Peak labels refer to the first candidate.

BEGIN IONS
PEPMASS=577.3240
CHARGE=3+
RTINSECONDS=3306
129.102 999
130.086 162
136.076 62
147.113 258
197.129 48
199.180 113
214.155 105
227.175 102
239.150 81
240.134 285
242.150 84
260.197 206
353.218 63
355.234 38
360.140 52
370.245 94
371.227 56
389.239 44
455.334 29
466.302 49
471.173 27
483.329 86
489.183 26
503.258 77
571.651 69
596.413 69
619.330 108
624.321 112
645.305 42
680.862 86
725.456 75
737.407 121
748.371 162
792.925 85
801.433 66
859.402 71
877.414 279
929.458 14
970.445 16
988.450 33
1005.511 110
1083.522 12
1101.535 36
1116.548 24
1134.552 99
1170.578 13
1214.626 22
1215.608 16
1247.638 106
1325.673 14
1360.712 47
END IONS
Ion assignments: 129.102 (y(1)-H2O+) | 147.113 (y(1)+) | 130.086 (y(1)-NH3+) | 624.321 (y(11)++) | 1247.638 (y(11)+) | 370.245 (b(4)+) | 680.862 (y(12)++) | 483.329 (b(5)+) | 792.925 (y(15)-NH3++) | 242.150 (int. VAA) | 571.651 (precursor-NH3+++) | 801.433 (y(15)++) | 353.218 (b(4)-NH3+) | 371.227 (int. AISV) | 466.302 (b(5)-NH3+) | 1360.712 (y(12)+) | 355.234 (int. VAAI) | 455.334 (a(5)+)
Best match: KVAAISVAQRVAEEMK
Estimated probability: 90%
PTMs: none; Monoisotopic mass: 1728.9556 Da; Bonds covered: 4 of 15; From protein: Probable ATP-dependent RNA helicase DHX40 (DHX40, Q8IX18); Measured neutral mass: 1728.950 Da

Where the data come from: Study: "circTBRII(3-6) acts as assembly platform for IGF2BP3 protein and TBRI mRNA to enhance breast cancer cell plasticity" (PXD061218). Taxon: Homo sapiens. The digesting enzyme was trypsin. Mass spectrometer Orbitrap Exploris 480, fragmentation HCD.